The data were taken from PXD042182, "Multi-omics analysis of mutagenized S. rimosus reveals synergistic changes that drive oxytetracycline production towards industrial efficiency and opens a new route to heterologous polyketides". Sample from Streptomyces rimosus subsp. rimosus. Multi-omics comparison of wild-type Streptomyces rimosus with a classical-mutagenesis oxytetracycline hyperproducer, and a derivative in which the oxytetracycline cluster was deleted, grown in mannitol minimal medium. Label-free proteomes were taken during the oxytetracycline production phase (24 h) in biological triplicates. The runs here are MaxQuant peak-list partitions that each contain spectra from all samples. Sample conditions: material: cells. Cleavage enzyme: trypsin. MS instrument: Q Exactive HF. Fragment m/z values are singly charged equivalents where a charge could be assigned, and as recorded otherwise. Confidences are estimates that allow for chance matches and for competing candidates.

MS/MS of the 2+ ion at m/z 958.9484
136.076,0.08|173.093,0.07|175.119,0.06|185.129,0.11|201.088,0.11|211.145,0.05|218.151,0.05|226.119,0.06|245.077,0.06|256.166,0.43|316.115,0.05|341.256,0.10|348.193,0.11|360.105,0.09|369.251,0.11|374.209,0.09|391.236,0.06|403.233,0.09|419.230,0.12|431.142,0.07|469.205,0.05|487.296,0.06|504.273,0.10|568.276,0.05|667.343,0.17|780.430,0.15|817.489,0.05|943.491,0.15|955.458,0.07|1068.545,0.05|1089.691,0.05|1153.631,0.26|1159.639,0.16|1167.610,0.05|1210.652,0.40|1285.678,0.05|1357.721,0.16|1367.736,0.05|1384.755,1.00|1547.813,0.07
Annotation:
m/z 136.08: imm Y
m/z 173.09: a2
m/z 201.09: b2
m/z 218.15: y2
m/z 316.12: b3
m/z 360.11: internal-EDD
m/z 374.21: internal-PLY
m/z 403.23: y5
m/z 431.14: b4
m/z 487.30: internal-PLYL
m/z 667.34: y7
m/z 780.43: y8
m/z 943.49: y9
m/z 1153.63: y11
m/z 1210.65: y12
m/z 1357.72: y13
Ranking:
1. AEDDEFGPLYLYTGAGAK: 99%
Formula: C87H125N19O30 | Error: -0.9 ppm | Explained intensity: 40% | From protein: ScoMcrA-like SRA domain-containing protein (SRIMR7_19030, A0ABY3Z725) | Position in protein: 58-75 | Species: Streptomyces rimosus | Observed mass: 1915.882 Da